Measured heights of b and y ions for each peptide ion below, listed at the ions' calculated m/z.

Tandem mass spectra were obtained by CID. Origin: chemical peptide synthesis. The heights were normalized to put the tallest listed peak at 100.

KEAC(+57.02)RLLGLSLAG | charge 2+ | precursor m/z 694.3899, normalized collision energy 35
pk 258.145 3 = b2,
pk 260.160 1 = y3,
pk 329.182 2 = b3,
pk 347.193 3 = y4,
pk 436.245 3 = b7++,
pk 464.755 4 = b8++,
pk 517.298 4 = y6,
pk 521.297 41 = b9++,
pk 564.813 36 = b10++,
pk 621.355 80 = b11++,
pk 630.382 5 = y7,
pk 645.314 3 = b5,
pk 656.874 100 = b12++,
pk 743.466 2 = y8,
pk 758.398 10 = b6,
pk 871.482 40 = b7,
pk 899.567 3 = y9,
pk 928.503 7 = b8,
pk 1041.587 32 = b9,
pk 1059.598 3 = y10,
pk 1128.619 4 = b10,
pk 1130.635 12 = y11,
pk 1241.703 2 = b11,
pk 1259.678 13 = y12

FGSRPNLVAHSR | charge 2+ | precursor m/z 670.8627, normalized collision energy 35
pk 262.151 4 = y2,
pk 292.129 4 = b3,
pk 330.167 4 = b6++,
pk 399.210 6 = y3,
pk 436.243 10 = b8++,
pk 447.251 4 = y8++,
pk 448.230 31 = b4,
pk 470.247 17 = y4,
pk 471.761 5 = b9++,
pk 525.302 9 = y9++,
pk 540.291 9 = b10++,
pk 545.283 4 = b5,
pk 569.315 22 = y5,
pk 583.807 23 = b11++,
pk 597.329 8 = y11++,
pk 659.326 10 = b6,
pk 682.399 5 = y6,
pk 772.410 5 = b7,
pk 796.442 4 = y7,
pk 871.478 23 = b8,
pk 893.495 100 = y8,
pk 942.516 36 = b9,
pk 1079.574 9 = b10,
pk 1136.628 8 = y10,
pk 1166.607 17 = b11,
pk 1193.650 3 = y11

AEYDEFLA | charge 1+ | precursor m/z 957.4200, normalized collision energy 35
pk 479.177 3 = b4,
pk 594.277 1 = y5,
pk 608.220 8 = b5,
pk 755.288 34 = b6,
pk 757.340 3 = y6,
pk 868.372 100 = b7

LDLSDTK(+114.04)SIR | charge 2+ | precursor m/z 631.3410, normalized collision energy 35
pk 229.118 7 = b2,
pk 288.203 6 = y2,
pk 342.202 7 = b3,
pk 359.714 1 = y5++,
pk 375.235 28 = y3,
pk 417.227 6 = y6++,
pk 429.234 5 = b4,
pk 460.743 13 = y7++,
pk 517.285 100 = y8++,
pk 544.261 10 = b5,
pk 574.799 34 = y9++,
pk 617.373 16 = y4,
pk 645.309 3 = b6,
pk 718.421 29 = y5,
pk 833.448 37 = y6,
pk 887.447 12 = b7,
pk 920.480 61 = y7,
pk 974.479 4 = b8,
pk 1033.564 12 = y8,
pk 1087.563 9 = b9,
pk 1148.591 2 = y9

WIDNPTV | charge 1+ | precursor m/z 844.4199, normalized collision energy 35
pk 300.171 17 = b2,
pk 316.187 33 = y3,
pk 415.198 7 = b3,
pk 430.230 18 = y4,
pk 529.241 100 = b4,
pk 545.257 19 = y5,
pk 626.293 19 = b5,
pk 658.341 3 = y6,
pk 727.341 57 = b6

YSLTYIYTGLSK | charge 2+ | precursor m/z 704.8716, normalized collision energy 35
pk 234.145 6 = y2,
pk 251.103 10 = b2,
pk 334.684 3 = y6++,
pk 347.229 6 = y3,
pk 364.187 2 = b3,
pk 404.250 19 = y4,
pk 465.234 24 = b4,
pk 472.758 1 = y8++,
pk 505.298 29 = y5,
pk 523.282 1 = y9++,
pk 579.824 14 = y10++,
pk 628.298 19 = b5,
pk 668.361 80 = y6,
pk 741.382 14 = b6,
pk 781.445 99 = y7,
pk 904.445 5 = b7,
pk 944.509 100 = y8,
pk 1005.493 4 = b8,
pk 1045.556 63 = y9,
pk 1062.514 3 = b9,
pk 1158.641 38 = y10,
pk 1175.598 6 = b10,
pk 1245.672 7 = y11,
pk 1262.630 2 = b11

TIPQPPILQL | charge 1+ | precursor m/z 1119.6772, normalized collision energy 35
pk 680.434 69 = y6,
pk 747.440 3 = b7,
pk 860.524 6 = b8,
pk 905.545 100 = y8,
pk 988.583 10 = b9